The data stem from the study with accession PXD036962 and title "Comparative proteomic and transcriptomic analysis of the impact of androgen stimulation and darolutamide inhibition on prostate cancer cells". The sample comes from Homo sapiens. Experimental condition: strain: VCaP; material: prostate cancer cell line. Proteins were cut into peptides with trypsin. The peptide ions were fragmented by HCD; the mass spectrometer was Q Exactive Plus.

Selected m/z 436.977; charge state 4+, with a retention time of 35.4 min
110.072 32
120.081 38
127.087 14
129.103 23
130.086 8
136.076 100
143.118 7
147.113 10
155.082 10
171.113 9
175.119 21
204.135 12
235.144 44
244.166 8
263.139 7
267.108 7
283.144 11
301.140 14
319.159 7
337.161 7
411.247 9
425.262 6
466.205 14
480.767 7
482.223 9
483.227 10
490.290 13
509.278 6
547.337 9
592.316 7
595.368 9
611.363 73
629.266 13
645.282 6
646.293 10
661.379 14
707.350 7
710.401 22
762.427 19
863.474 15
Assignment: AQHEYVGPTTNFRPK
Assignment confidence: 0.99
Modified residues: none
Backbone bonds with an ion: 11 of 14
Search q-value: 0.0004
Source protein: E3 ubiquitin-protein ligase TRIM36 (TRIM36, Q9NQ86)
Protein positions: 194-208
Taxon: Homo sapiens
Residues whose order the peaks leave open: A1-H3, F12-R13
Fragment matches:
- imm. H, 110.07
- imm. F, 120.08
- internal GP-CO, 127.09
- y1-H2O, 129.10
- y1-NH3, 130.09
- imm. Y, 136.08
- y1, 147.11
- internal GP, 155.08
- internal YV-CO, 235.14
- y2, 244.17
- internal YV, 263.14
- internal HE, 267.11
- b3, 337.16
- b4, 466.21
- y8^2+, 480.77
- b9-H2O^2+, 483.23
- y9^2+, 509.28
- y4, 547.34
- b5, 629.27
- y5, 661.38
- y6, 762.43
- y7, 863.47